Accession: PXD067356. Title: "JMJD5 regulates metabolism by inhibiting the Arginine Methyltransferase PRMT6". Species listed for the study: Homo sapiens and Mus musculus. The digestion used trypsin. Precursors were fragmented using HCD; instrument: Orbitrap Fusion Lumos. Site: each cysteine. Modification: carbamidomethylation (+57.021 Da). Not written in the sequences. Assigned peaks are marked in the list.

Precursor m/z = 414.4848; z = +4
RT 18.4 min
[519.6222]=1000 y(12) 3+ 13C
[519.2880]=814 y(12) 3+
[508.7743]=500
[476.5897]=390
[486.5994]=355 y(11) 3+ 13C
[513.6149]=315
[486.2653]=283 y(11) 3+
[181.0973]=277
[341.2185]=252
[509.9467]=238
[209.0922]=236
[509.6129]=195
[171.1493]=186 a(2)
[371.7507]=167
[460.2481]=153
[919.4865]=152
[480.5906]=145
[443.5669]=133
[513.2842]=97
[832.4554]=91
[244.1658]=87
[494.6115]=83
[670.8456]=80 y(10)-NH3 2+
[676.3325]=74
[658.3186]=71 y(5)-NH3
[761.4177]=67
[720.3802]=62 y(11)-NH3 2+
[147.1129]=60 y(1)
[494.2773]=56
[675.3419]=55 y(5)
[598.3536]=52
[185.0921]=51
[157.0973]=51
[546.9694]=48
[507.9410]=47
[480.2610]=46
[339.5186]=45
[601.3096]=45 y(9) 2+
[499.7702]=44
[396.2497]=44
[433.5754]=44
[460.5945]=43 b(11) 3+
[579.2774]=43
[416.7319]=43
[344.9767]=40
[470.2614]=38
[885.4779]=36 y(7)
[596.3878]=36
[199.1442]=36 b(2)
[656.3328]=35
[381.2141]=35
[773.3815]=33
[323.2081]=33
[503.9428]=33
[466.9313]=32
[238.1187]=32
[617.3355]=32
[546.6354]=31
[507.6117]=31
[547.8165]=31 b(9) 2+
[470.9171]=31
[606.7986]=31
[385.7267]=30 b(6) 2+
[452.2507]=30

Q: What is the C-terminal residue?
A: Lysine, symbol K.

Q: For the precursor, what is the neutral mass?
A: In daltons, 1653.910, from (m/z − 1.00728) × 4.

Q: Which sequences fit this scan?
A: VVVRCRPLNEREK
Conf.: confident
Apparently also in the isolation window: EPPSAYKEPPK, 3+, precursor 414.88. Ions: y(2) = 244.1658, y(3) = 341.2185, y(4) = 470.2614, y(5) = 598.3536, y(6) = 761.4177, b(7) = 773.3815, y(7) = 832.4554, y(8) = 919.4865